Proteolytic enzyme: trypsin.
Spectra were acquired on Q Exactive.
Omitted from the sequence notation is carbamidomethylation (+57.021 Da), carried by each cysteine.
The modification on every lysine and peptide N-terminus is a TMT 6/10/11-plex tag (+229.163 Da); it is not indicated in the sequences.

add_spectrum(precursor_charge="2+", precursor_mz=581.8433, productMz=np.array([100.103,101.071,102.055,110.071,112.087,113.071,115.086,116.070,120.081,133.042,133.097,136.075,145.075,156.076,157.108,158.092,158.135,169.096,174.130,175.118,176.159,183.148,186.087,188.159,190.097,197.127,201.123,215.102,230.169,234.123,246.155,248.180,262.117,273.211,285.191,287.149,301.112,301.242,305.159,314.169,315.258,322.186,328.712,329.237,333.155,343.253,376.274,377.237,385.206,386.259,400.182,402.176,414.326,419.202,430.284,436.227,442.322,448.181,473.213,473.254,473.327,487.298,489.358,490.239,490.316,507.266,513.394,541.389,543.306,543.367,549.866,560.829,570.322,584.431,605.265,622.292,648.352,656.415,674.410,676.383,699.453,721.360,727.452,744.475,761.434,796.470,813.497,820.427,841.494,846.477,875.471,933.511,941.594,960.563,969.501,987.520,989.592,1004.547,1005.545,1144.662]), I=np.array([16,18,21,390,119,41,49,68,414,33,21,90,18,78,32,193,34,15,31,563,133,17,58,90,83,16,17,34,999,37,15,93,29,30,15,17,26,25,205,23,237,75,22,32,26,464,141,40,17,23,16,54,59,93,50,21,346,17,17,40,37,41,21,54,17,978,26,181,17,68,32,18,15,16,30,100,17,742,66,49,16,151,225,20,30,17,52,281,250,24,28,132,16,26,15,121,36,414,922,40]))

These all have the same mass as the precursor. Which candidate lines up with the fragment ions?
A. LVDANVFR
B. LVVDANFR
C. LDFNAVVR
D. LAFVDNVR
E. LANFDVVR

Answer: B

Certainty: firm
Marked peaks: 112.087 imm. R-NH3, 120.081 imm. F, 157.108 y1-H2O+, 158.092 y1-NH3+, 175.118 y1+, 186.087 int(AN), 215.102 int(VD), 230.169 intact tag, 234.123 int(NF-CO), 262.117 int(NF), 301.112 int(DAN), 305.159 y2-NH3+, 314.169 int(VVD), 315.258 a1+, 322.186 y2+, 333.155 int(ANF), 343.253 b1+, 385.206 int(VVDA), 400.182 int(VDAN), 414.326 a2+, 419.202 y3-NH3+, 436.227 y3+, 442.322 b2+, 448.181 int(DANF), 490.239 y4-NH3+, 507.266 y4+, 513.394 a3+, 541.389 b3+, 605.265 y5-NH3+, 622.292 y5+, 656.415 b4+, 699.453 a5+, 721.360 y6+, 727.452 b5+, 813.497 a6+, 820.427 y7+, 841.494 b6+